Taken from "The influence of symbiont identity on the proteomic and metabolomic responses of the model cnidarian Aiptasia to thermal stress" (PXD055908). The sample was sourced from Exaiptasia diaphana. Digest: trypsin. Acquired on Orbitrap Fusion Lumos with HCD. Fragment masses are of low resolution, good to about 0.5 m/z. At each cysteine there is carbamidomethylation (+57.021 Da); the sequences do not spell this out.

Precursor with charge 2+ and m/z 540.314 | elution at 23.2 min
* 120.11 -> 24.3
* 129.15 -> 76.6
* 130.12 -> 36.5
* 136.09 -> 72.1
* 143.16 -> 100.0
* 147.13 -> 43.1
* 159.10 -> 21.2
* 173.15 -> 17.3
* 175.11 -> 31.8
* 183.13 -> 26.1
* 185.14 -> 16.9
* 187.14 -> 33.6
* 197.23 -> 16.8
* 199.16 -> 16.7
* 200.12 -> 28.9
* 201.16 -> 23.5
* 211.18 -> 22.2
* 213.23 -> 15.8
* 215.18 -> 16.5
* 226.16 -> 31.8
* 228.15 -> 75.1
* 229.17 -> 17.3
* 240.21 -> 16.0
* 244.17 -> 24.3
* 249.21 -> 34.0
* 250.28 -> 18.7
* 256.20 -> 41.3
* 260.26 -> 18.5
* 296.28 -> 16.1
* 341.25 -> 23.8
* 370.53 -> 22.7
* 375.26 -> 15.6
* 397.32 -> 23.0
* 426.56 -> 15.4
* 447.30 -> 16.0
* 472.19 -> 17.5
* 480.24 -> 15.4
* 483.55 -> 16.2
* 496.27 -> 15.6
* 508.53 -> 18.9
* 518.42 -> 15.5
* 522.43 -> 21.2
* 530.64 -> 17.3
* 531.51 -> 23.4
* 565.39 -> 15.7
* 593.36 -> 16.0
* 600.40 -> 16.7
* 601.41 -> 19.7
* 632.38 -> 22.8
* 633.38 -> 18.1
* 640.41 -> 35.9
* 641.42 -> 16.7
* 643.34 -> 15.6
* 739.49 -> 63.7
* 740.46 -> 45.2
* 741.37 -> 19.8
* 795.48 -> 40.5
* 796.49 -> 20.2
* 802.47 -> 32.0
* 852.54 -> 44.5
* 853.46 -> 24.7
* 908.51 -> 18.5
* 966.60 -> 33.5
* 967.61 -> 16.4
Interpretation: INIVNEHLK [0.99]
Explained intensity: 34%
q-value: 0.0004
Protein: Dynein light intermediate chain (A0A913XXY4)
Residues: 298-306
Organism: Exaiptasia diaphana
Measured neutral mass: 1078.613 Da
Order taken from the database: N5-E6
Fragment annotation: 147.13 = y1, 260.26 = y2, 397.32 = y3, 640.41 = y5, 739.49 = y6, 852.54 = y7, 966.60 = y8, 228.15 = b2, 341.25 = b3, 129.15 = y1-H2O, 211.18 = b2-NH3, 802.47 = b7-H2O, 200.12 = a2, 531.51 = precursor-H2O++, 641.42 = y5 13C, 853.46 = y7 13C, 967.61 = y8 13C